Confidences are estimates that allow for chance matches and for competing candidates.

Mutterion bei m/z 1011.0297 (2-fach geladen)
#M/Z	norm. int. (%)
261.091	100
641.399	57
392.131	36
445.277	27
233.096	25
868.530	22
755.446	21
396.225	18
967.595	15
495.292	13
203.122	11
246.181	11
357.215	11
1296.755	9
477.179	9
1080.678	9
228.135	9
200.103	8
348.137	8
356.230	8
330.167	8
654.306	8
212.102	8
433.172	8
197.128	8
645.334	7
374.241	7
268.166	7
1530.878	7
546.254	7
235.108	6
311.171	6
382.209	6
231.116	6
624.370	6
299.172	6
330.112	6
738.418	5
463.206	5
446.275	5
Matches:
* MEMVSFSELVLNPVAQVK - firm
Calculated mass: 2020.0373 Da; Error: +3.7 ppm; Bond coverage: 11 of 17; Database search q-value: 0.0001; Observed mass: 2020.045 Da
Ions assigned: 261.09 is b(2); 641.40 is y(6); 392.13 is b(3); 445.28 is y(4); 233.10 is a(2); 868.53 is y(8); 755.45 is y(7); 396.23 is internal PVAQ; 967.60 is y(9); 495.29 is internal PVAQV; 203.12 is internal MV-CO; 246.18 is y(2); 357.22 is y(3)-NH3; 1296.76 is y(12); 1080.68 is y(10); 228.14 is internal LN; 200.10 is internal AQ; 356.23 is y(3)-H2O; 330.17 is internal SEL; 212.10 is internal NP; 197.13 is internal PV; 374.24 is y(3); 268.17 is internal PVA; 235.11 is internal SF; 311.17 is internal NPV; 382.21 is internal NPVA; 231.12 is internal MV; 624.37 is y(6)-NH3; 299.17 is internal VAQ; 738.42 is y(7)-NH3

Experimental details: The sample: organism: Escherichia coli prey with Bdellovibrio bacteriovorus predator; strain: B. bacteriovorus HD100 Δbd0875 on E. coli S17-1; material: empty bdelloplasts enriched by Percoll gradient; genotype: predator deletion of bd0875 (MIDAS adhesin). Digestion was done with trypsin. MS2 spectra: HCD, acquired on Q Exactive.